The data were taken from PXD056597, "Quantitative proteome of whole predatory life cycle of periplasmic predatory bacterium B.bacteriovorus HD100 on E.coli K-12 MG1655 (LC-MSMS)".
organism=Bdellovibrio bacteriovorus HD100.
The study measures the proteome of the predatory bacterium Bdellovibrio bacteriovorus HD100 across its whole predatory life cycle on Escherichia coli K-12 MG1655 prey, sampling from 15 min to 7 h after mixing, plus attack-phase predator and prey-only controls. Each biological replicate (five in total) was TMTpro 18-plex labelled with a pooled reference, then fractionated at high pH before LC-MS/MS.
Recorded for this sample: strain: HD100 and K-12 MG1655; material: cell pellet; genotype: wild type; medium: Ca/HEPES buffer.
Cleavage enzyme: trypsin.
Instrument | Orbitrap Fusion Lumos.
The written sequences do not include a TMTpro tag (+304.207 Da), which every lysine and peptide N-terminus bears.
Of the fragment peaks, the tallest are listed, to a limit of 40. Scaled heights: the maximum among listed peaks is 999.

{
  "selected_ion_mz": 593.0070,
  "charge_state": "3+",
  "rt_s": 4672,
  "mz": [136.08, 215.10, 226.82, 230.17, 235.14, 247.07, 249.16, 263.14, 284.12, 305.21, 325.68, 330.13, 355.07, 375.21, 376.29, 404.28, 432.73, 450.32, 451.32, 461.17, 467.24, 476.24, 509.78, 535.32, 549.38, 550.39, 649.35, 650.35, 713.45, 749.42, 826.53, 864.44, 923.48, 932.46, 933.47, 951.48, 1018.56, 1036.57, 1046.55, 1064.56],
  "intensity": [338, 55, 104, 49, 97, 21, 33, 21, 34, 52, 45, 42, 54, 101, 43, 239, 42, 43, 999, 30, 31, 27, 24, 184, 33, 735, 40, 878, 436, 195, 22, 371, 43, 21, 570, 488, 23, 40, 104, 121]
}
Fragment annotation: {"y1": 451.32, "y2": 550.39, "y3": 713.45, "y4": 826.53, "b1": 404.28, "b2": 535.32, "b3": 650.35, "b4": 749.42, "b5": 864.44, "b6": 951.48, "b7": 1064.56, "b6-H2O": 933.47, "b7-H2O": 1046.55, "a1": 376.29, "a6": 923.48, "a7": 1036.57, "internal-DV": 215.10, "internal-YV-CO": 235.14, "internal-MD": 247.07, "internal-YV": 263.14, "internal-DVD": 330.13, "internal-MDVD": 461.17, "imm Y": 136.08, "tag ion": 305.21}
Top hit: VMDVDSLYVK, 99%
PTMs: only the fixed ones | Precursor mass error: +0.2 ppm | Cleavages seen: 9 of 9 | Order not shown by the fragments: none